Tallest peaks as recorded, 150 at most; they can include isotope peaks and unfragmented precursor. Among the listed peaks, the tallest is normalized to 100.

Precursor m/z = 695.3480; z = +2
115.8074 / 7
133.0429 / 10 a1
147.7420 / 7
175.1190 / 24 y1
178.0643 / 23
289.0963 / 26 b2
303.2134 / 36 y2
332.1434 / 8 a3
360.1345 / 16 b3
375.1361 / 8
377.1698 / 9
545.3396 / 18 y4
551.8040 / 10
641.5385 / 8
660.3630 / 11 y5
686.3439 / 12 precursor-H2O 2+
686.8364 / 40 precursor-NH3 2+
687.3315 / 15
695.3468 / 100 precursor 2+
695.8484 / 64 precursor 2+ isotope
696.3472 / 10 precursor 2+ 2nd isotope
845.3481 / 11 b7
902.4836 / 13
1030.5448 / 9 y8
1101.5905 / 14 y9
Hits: {"C[+57.0215]QAQNKDLEKR": 0.99}
Modifications: carbamidomethylation on C1 | Elemental formula: C55H96N20O20S | Calculated mass: 1388.6830 Da | Precursor mass error: -1.2 ppm | Intensity explained: 81% | Species: Salmo salar | Order not shown by the fragments: C1-Q2, Q4-K6, L8-E9

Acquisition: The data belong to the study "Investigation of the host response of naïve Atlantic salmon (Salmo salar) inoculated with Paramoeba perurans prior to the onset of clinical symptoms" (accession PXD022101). The sample was taken from Salmo salar. Sample conditions: material: blood serum. Protein cleavage by trypsin. The peptide ions were fragmented by HCD; the mass spectrometer was Q Exactive.